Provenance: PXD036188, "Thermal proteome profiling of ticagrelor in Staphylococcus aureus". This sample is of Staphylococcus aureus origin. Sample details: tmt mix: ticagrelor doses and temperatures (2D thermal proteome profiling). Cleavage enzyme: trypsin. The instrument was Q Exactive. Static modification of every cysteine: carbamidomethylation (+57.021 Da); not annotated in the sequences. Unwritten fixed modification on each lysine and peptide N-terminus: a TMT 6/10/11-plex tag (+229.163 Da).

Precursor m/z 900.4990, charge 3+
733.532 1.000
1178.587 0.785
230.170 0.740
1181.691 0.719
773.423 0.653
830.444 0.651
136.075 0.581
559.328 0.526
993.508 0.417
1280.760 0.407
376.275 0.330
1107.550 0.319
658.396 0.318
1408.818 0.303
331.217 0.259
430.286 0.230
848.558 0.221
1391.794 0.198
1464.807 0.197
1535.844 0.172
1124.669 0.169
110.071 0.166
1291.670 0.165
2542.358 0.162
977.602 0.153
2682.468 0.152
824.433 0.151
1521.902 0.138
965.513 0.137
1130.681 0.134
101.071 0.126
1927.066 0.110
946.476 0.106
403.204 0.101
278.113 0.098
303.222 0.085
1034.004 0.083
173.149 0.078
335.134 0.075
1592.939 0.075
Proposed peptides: {"TVEVDGYNAIQVGFEDKK": 0.99}
Modified residues: only the fixed ones
Chemical formula: C113[13C]12H198N25[15N]3O37
Mass error: -1.3 ppm
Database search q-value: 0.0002
From protein: Large ribosomal subunit protein uL3 (rplC, P60448)
Residues: 40-57
Species: Staphylococcus aureus
Precursor neutral mass: 2698.475 Da
Order taken from the database: none
Ion assignments:
* 376.275 = y1+
* 733.532 = y2+
* 848.558 = y3+
* 977.602 = y4+
* 1124.669 = y5+
* 1181.691 = y6+
* 1280.760 = y7+
* 1408.818 = y8+
* 1521.902 = y9+
* 1592.939 = y10+
* 1927.066 = y13+
* 331.217 = b1+
* 430.286 = b2+
* 559.328 = b3+
* 658.396 = b4+
* 773.423 = b5+
* 830.444 = b6+
* 993.508 = b7+
* 1107.550 = b8+
* 1178.587 = b9+
* 1291.670 = b10+
* 1391.794 = y8-NH3+
* 303.222 = a1+
* 965.513 = a7+
* 278.113 = int. YN
* 335.134 = int. GYN
* 101.071 = Imm-Q
* 136.075 = Imm-Y
* 230.170 = whole tag